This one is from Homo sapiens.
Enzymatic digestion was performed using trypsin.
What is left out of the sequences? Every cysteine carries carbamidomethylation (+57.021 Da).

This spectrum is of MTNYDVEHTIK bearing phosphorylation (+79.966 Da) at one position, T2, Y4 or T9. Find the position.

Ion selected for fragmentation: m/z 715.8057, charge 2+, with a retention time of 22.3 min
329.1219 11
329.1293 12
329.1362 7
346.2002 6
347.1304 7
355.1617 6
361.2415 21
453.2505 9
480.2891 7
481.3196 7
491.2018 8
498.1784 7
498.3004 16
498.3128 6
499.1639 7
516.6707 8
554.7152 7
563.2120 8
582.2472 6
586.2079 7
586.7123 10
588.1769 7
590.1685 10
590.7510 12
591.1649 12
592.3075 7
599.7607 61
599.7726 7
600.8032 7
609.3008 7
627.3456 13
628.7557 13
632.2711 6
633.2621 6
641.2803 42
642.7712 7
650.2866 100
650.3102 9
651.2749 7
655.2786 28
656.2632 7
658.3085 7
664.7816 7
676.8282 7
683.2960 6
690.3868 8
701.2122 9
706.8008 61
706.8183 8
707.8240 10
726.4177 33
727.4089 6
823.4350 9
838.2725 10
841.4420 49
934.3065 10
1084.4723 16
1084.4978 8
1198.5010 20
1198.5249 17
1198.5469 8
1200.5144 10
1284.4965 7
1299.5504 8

y9 2+ at 599.7607, y8 at 1084.4723 and y9 at 1198.5249: consistent with Y4, not with T2. Take y3 at 361.2415, y6 at 726.4177 and y7 at 841.4420: this evidence fits Y4 and not T9. The modification is assigned to Y4: MTNY(ph)DVEHTIK.

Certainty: confident, 99%
Peak assignments:
| m/z | ion |
|---|---|
| 329.1293 | b3-H2O |
| 361.2415 | y3 |
| 480.2891 | y4-H2O |
| 498.3004 | y4 |
| 586.2079 | b9 2+ |
| 590.1685 | b4 |
| 590.7510 | y9-H2O 2+ |
| 599.7607 | y9 2+ |
| 627.3456 | y5 |
| 641.2803 | y10-H2O 2+ |
| 650.2866 | y10 2+ |
| 706.8008 | parent-H2O 2+ |
| 726.4177 | y6 |
| 823.4350 | y7-H2O |
| 841.4420 | y7 |
| 1084.4723 | y8 |
| 1198.5249 | y9 |
| 1284.4965 | b10 |
| 1299.5504 | y10 |